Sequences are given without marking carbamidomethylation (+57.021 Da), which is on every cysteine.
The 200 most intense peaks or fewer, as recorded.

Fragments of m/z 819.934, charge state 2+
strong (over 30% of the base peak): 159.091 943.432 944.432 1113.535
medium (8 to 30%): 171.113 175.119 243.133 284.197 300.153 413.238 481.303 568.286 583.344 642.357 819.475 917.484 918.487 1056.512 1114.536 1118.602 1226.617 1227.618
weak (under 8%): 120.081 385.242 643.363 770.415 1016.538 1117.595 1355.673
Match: IGLELGLPYDMVYR
Estimated confidence: 0.50
Alternative assignments: LGLELGLPYDMVYR, probability 0.50
I/L variants: identical fragment masses.
Identified fragments under the best match: 175.119 = y1, 568.286 = y4, 943.432 = y7, 1056.512 = y8, 1113.535 = y9, 1226.617 = y10, 1355.673 = y11, 171.113 = b2, 284.197 = b3, 413.238 = b4, 583.344 = b6, 385.242 = a4, 243.133 = int LE, 300.153 = int GLE, 944.432 = y7 iso1, 1114.536 = y9 iso1, 1227.618 = y10 iso1

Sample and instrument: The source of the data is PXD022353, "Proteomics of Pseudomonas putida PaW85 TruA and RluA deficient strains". Source organism: Pseudomonas putida KT2440. Sample conditions: strain: PaW85 (KT2440 isogenic); material: whole cells; genotype: rluA deletion; medium: M9 glucose + casamino acids; time: mid-log phase. The proteins had been digested by trypsin. The peptides were measured on LTQ Orbitrap XL.